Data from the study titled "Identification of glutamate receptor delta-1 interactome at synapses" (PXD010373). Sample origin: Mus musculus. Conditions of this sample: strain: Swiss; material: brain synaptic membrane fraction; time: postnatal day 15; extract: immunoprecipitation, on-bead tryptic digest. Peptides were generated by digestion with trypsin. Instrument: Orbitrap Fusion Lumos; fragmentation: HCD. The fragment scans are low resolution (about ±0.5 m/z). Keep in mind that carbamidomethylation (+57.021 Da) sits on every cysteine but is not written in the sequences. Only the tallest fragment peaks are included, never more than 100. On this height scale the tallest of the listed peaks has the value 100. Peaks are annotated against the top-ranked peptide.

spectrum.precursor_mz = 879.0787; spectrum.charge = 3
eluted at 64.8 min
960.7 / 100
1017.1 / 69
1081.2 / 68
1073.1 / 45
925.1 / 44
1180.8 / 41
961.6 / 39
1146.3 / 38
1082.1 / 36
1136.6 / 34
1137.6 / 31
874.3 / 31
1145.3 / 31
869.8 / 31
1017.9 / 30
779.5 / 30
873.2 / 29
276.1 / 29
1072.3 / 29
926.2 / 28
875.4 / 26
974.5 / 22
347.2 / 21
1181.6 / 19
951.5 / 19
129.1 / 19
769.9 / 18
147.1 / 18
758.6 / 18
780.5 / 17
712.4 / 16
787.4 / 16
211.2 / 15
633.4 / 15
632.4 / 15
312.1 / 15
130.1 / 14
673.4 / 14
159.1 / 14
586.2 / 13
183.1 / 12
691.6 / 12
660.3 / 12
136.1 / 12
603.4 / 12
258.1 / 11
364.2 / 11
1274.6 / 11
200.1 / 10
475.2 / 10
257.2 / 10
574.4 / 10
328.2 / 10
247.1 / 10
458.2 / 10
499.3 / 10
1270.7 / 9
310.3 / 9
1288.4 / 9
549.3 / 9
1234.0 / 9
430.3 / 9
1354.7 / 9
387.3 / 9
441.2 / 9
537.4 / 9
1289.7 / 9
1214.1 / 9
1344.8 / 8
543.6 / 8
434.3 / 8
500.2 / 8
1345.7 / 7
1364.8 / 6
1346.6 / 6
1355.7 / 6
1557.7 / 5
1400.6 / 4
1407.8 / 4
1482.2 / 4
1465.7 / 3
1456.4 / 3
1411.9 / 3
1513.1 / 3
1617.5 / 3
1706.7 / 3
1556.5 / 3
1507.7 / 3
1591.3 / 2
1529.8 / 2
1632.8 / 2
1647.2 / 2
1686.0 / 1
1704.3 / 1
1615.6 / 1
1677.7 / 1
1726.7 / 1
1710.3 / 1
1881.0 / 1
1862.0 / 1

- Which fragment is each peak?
  129.1 y1-H2O, 136.1 Imm-Y, 147.1 y1, 257.2 y2-H2O, 258.1 b3-H2O or y2-NH3, 276.1 b3, 347.2 b4, 458.2 b5-NH3, 475.2 b5, 499.3 y4-H2O, 574.4 y5, 586.2 b6-NH3, 603.4 b6, 769.9 y13-H2O(2+), 787.4 b8, 873.2 precursor-H2O(3+), 925.1 y15(2+), 951.5 y16-H2O(2+), 960.7 y16(2+), 1017.1 y17(2+), 1081.2 y18(2+), 1145.3 y19(2+), 1180.8 y20(2+), 1274.6 y22(2+), 1288.4 y11, 1407.8 y12-H2O, 1556.5 y13

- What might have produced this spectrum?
  SGMAQQIAYEMHLEQQSEGELQK, 99%

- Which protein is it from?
  Ral GTPase-activating protein subunit beta (Ralgapb, Q8BQZ4), residues 1053 to 1075.

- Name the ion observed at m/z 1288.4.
  mz=1288.4; ion=y11; description=the last 11 residues (LEQQSEGELQK), charge 1+

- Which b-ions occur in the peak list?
  b3, b4, b5, b6 and b8.